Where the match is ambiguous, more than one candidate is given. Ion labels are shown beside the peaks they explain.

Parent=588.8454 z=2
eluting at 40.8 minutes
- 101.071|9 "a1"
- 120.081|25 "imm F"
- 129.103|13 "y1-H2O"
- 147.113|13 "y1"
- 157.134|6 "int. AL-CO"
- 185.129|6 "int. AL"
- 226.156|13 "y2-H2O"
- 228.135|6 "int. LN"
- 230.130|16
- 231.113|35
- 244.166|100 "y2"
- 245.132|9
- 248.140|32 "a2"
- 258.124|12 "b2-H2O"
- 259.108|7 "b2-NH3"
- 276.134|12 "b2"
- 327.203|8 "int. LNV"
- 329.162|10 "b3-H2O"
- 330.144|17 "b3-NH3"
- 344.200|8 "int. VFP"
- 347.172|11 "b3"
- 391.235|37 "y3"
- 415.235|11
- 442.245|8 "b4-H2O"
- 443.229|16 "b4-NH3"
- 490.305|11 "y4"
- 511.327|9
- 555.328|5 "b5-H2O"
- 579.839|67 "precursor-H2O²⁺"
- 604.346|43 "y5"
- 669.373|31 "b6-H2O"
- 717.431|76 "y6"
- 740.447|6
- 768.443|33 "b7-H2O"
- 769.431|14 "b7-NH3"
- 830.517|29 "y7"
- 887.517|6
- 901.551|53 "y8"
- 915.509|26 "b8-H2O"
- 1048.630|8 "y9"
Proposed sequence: QFALLNVFPK
Assignment confidence: 99%
Runners-up: -
Calculated monoisotopic mass: 1175.6703 Da
Error: +5.1 ppm
Share of listed intensity explained: 89%
Species: Methanococcus maripaludis
Precursor neutral mass: 1175.676 Da
Residues the ladder does not order: none

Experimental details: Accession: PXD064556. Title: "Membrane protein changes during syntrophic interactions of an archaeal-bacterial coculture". The study's record names Nitratidesulfovibrio vulgaris str. Hildenborough and Methanococcus maripaludis S2. The protease used was trypsin. Spectra were acquired by HCD fragmentation; the instrument was Orbitrap Exploris 480.